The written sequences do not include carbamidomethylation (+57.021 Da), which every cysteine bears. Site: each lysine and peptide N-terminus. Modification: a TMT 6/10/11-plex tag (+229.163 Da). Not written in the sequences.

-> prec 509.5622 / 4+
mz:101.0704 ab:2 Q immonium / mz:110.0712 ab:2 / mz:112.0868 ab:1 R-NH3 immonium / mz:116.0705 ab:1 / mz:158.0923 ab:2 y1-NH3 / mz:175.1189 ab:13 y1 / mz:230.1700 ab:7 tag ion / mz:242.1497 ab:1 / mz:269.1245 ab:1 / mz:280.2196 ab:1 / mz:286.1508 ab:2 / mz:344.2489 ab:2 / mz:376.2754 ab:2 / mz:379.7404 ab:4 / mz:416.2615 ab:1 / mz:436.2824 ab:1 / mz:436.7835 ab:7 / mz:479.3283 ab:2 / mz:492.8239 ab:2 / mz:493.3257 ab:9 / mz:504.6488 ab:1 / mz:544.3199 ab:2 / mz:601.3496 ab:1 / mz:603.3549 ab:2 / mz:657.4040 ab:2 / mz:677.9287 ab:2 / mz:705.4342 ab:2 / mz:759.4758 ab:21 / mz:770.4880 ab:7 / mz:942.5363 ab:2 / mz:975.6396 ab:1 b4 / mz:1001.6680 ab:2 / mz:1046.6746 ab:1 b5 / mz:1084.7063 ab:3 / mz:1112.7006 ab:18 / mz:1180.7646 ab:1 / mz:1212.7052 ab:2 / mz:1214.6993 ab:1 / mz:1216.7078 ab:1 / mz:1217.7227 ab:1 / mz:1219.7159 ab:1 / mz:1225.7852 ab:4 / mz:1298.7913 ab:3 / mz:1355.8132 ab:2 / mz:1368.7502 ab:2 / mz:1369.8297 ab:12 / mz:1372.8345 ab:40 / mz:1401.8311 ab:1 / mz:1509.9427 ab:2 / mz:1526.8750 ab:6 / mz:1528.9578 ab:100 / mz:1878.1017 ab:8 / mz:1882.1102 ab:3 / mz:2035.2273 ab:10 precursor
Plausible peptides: {"IKQFAAQEEKR": 0.90}
PTMs: only the fixed ones | Error: +0.1 ppm | Explained intensity: 11% | Cleavages seen: 3 of 10 | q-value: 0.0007 | Observed mass: 2034.220 Da

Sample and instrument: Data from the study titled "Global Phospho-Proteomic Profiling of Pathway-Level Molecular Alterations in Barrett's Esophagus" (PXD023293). Species: Homo sapiens. The sample: material: esophageal biopsy; multiplexed: Barrett's esophagus, paired adjacent normal and non-Barrett's control biopsies. The proteins were cleaved with trypsin. Measurements were performed with Q Exactive HF-X as the instrument. Fragment m/z values are singly charged equivalents where a charge could be assigned, and as recorded otherwise.